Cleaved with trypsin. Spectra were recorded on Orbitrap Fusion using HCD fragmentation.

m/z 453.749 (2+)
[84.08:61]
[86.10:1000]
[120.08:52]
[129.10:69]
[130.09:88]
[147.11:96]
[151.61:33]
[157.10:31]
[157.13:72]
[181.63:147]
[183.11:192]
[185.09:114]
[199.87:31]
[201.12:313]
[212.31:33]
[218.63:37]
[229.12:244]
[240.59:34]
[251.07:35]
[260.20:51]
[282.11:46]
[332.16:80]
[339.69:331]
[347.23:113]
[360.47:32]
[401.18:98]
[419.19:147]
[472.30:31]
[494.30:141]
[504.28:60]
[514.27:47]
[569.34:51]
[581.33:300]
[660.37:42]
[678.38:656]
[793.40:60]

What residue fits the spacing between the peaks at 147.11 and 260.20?
Measured gap 113.09 versus residue mass 113.08: a match to leucine or isoleucine (L/I).

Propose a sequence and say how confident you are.
IDPSFSLK (confidence 99%)

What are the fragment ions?
y1 (147.11), y2 (260.20), y3 (347.23), y4 (494.30), y5 (581.33), y6 (678.38), y6++ (339.69), b2 (229.12), y1-H2O (129.10), y1-NH3 (130.09), y6-H2O (660.37), a2 (201.12), PS-CO internal (157.10), PS internal (185.09), PSF internal (332.16), PSFS internal (419.19), imm. K-NH3 (84.08), imm. L/I (86.10), imm. F (120.08)

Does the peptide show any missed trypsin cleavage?
No, none.

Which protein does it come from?
Proteasome activator subunit 4 (PA200, F4JC97), residues 1149 to 1156 (shared; other genes: 1).